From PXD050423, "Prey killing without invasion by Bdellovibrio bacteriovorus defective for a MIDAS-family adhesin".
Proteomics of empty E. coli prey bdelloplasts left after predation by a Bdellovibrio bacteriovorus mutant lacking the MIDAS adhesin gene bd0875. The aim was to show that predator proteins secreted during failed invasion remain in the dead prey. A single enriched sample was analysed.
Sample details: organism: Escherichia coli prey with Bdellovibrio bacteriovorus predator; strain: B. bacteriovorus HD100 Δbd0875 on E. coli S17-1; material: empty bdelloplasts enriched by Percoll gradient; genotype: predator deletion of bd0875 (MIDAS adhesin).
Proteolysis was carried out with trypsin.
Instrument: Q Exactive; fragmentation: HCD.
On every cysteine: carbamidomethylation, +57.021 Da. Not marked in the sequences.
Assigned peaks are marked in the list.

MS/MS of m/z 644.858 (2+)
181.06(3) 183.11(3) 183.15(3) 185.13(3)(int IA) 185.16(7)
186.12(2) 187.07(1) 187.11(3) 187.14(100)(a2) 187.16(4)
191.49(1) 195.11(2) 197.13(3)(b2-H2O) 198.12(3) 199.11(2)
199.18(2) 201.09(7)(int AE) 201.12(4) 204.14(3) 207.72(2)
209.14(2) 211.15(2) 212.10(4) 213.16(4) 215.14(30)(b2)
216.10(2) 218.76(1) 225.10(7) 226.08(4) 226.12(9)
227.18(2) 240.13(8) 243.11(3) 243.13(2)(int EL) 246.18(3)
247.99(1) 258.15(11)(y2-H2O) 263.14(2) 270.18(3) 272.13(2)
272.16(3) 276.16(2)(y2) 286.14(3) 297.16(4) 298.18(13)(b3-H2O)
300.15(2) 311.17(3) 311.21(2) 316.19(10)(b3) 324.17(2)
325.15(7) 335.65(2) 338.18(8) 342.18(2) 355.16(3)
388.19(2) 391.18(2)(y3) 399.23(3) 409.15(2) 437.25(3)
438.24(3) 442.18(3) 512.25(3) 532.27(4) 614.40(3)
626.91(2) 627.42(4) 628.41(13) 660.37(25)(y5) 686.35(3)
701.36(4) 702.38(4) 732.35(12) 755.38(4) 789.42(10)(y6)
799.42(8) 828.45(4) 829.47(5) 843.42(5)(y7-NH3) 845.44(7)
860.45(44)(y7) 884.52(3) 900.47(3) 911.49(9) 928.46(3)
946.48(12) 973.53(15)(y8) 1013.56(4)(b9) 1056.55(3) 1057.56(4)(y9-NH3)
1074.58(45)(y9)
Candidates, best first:
1. TITIAELRDEK (0.65)
2. TITLAELRDEK (0.35)